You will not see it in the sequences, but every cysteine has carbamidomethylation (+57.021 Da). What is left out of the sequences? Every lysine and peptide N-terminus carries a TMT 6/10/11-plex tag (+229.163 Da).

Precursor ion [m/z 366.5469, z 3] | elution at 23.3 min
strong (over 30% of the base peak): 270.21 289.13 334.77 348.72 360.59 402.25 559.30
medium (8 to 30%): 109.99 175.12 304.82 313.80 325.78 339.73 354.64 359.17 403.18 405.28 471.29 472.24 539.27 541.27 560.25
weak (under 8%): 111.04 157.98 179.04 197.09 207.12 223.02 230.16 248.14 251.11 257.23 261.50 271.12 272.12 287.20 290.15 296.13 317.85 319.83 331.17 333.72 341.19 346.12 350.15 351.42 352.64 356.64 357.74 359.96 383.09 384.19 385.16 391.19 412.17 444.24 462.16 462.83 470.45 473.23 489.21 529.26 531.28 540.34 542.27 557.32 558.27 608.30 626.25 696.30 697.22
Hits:
1. ELSHLNR 99%
PTMs: only the fixed ones
Calculated mass: 1096.6192 Da
Precursor error: -0.3 ppm
Backbone bonds with an ion: 6 of 6
Observed mass: 1096.619 Da
Residues the ladder does not order: none
Peak annotations:
  109.99 Imm-H
  175.12 y(1)
  270.21 y(4) 2+
  272.12 y(2)-NH3
  289.13 y(2)
  304.82 y(5)-H2O 2+
  313.80 y(5) 2+
  339.73 b(4)-H2O 2+
  348.72 b(4) 2+
  359.17 b(1)
  360.59 precursor-H2O 3+
  385.16 y(3)-NH3
  402.25 y(3)
  403.18 y(3) isotope
  405.28 b(5) 2+
  444.24 a(2)
  472.24 b(2)
  473.23 b(2) isotope
  531.28 a(3)
  539.27 y(4)
  540.34 y(4) isotope
  541.27 b(3)-H2O
  542.27 b(3)-H2O isotope
  559.30 b(3)
  560.25 b(3) isotope
  608.30 y(5)-H2O
  626.25 y(5)
  696.30 b(4)
  697.22 b(4) isotope

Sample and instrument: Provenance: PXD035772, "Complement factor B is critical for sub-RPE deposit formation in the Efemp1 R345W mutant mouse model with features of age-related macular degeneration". The analysed material came from Mus musculus. Protease for the digest: trypsin. The instrument was Orbitrap Fusion Lumos, and the fragmentation method was CID. Expect fragment mass errors of up to 0.5 m/z.